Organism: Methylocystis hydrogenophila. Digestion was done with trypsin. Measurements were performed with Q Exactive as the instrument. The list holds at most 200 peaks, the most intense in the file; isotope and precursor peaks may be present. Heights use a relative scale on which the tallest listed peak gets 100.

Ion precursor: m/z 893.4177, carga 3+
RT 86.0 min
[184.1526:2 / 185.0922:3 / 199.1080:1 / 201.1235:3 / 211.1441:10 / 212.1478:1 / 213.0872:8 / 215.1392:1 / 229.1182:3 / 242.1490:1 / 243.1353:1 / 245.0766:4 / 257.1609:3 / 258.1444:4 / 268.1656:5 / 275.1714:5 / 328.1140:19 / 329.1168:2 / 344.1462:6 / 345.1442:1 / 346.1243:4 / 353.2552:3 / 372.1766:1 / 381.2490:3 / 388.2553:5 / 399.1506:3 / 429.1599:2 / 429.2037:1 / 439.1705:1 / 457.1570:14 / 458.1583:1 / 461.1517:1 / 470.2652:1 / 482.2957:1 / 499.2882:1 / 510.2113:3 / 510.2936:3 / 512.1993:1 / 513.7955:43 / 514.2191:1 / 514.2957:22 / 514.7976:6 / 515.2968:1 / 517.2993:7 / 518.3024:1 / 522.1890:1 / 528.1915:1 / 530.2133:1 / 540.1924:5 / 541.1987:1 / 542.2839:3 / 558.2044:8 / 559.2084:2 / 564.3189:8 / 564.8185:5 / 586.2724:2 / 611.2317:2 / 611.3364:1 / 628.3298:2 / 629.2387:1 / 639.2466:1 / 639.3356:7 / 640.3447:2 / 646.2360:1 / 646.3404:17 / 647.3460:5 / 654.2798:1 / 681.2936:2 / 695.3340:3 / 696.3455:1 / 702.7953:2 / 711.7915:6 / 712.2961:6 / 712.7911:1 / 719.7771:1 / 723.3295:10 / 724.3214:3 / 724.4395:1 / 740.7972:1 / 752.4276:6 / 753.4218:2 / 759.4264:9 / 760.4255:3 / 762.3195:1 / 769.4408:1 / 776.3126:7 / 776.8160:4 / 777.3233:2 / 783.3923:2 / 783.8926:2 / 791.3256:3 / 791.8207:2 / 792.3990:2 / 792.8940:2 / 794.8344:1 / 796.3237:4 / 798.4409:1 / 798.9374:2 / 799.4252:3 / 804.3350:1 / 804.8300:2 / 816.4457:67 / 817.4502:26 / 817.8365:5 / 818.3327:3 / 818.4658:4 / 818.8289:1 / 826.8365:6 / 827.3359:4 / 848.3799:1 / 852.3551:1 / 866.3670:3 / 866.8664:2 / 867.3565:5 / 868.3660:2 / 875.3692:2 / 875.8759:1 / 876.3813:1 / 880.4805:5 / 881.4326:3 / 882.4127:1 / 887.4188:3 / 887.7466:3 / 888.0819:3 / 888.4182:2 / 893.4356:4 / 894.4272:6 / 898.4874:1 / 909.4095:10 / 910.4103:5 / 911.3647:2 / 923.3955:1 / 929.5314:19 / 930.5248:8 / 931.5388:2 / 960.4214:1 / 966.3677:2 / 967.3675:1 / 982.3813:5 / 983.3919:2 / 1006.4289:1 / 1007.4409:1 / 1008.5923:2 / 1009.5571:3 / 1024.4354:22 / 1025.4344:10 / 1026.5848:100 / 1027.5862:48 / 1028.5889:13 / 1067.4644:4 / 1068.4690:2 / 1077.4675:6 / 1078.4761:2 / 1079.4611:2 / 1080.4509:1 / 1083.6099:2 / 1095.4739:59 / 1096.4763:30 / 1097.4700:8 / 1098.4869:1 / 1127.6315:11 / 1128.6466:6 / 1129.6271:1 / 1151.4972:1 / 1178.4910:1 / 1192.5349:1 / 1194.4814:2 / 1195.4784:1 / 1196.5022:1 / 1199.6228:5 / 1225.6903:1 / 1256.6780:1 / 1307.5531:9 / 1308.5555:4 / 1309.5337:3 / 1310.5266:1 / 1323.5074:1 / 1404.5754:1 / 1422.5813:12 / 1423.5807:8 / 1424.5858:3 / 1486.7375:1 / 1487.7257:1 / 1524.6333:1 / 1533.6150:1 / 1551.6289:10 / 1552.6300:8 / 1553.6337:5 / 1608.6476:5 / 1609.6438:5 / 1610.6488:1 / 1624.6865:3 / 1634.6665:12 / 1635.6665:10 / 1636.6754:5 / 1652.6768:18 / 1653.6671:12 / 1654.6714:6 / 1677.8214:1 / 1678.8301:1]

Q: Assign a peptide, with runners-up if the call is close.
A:
1. LDDLEHWDAPDDETPIGIEELQK | confident

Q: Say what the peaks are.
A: int PD-CO at 185.0922 | int TP at 199.1080 | a2+ at 201.1235 | int PI at 211.1441 | int PI iso1 at 212.1478 | int PD at 213.0872 | int LE-CO at 215.1392 | b2+ at 229.1182 | int LQ at 242.1490 | int LE at 243.1353 | int DE at 245.0766 | y2-H2O+ at 257.1609 | y2-NH3+ at 258.1444 | int PIG at 268.1656 | y2+ at 275.1714 | int PDD at 328.1140 | int PDD iso1 at 329.1168 | b3+ at 344.1462 | int DET at 346.1243 | int IEE at 372.1766 | int PIGI at 381.2490 | y3+ at 388.2553 | int DAPD at 399.1506 | int HWD at 439.1705 | int PDDE at 457.1570 | int PDDE iso1 at 458.1583 | int DDET at 461.1517 | y4-H2O+ at 499.2882 | int HWDA at 510.2113 | int PIGIE at 510.2936 | y9++ at 513.7955 | y9++ iso1 at 514.2957 | y9++ iso2 at 514.7976 | y9++ iso3 at 515.2968 | y4+ at 517.2993 | y4+ iso1 at 518.3024 | int PDDET at 558.2044 | int PDDET iso1 at 559.2084 | y10++ at 564.3189 | y10++ iso1 at 564.8185 | b5+ at 586.2724 | y5-H2O+ at 628.3298 | int PIGIEE at 639.3356 | int PIGIEE iso1 at 640.3447 | y5+ at 646.3404 | y5+ iso1 at 647.3460 | b11++ at 654.2798 | a6+ at 695.3340 | b12-H2O++ at 702.7953 | b12++ at 711.7915 | b12++ iso1 at 712.2961 | b12++ iso2 at 712.7911 | b6+ at 723.3295 | y6+ at 759.4264 | y6+ iso1 at 760.4255 | b13++ at 776.3126 | b13++ iso1 at 776.8160 | b13++ iso2 at 777.3233 | y14-H2O++ at 783.3923 | y14-H2O++ iso1 at 783.8926 | y14++ at 792.3990 | y14++ iso1 at 792.8940 | y7-H2O+ at 798.4409 | y7-NH3+ at 799.4252 | y7+ at 816.4457 | y7+ iso1 at 817.4502 | b14-H2O++ at 817.8365 | b14-H2O++ iso1 at 818.3327 | b14-H2O++ iso2 at 818.8289 | b14++ at 826.8365 | b14++ iso1 at 827.3359 | b15-H2O++ at 866.3670 | b15-H2O++ iso1 at 866.8664 | b15++ at 875.3692 | b15++ iso1 at 875.8759 | b15++ iso2 at 876.3813 | prec-H2O+++ at 887.4188 | prec-H2O+++ iso1 at 887.7466 | prec-H2O+++ iso2 at 888.0819 | prec-H2O+++ iso3 at 888.4182 | b7+ at 909.4095 | b7+ iso1 at 910.4103 | y8+ at 929.5314 | b17++ at 960.4214 | b8-H2O+ at 1006.4289 | b8-H2O+ iso1 at 1007.4409 | y9-NH3+ at 1009.5571 | b8+ at 1024.4354 | b8+ iso1 at 1025.4344 | y9+ at 1026.5848 | y9+ iso1 at 1027.5862 | y9+ iso2 at 1028.5889 | b9-H2O+ at 1077.4675 | b9-H2O+ iso1 at 1078.4761 | b9+ at 1095.4739 | b9+ iso1 at 1096.4763 | b9+ iso2 at 1097.4700 | y10+ at 1127.6315 | b10+ at 1192.5349 | y11+ at 1256.6780 | b11+ at 1307.5531 | b11+ iso1 at 1308.5555 | b12-H2O+ at 1404.5754 | b12+ at 1422.5813 | b12+ iso1 at 1423.5807 | b12+ iso2 at 1424.5858 | y13+ at 1486.7375 | b13-H2O+ at 1533.6150 | b13+ at 1551.6289 | b13+ iso1 at 1552.6300 | b13+ iso2 at 1553.6337 | a14+ at 1624.6865 | b14-H2O+ at 1634.6665 | b14-H2O+ iso1 at 1635.6665 | b14-H2O+ iso2 at 1636.6754 | b14+ at 1652.6768 | b14+ iso1 at 1653.6671 | b14+ iso2 at 1654.6714

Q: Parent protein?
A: Uncharacterized protein (EHO51_15975, A0A3G8M8J4, Methylocystis rosea), residues 47 to 69.

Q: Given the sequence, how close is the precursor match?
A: Compared with the calculated m/z (893.4205), the error amounts to -3.1 ppm.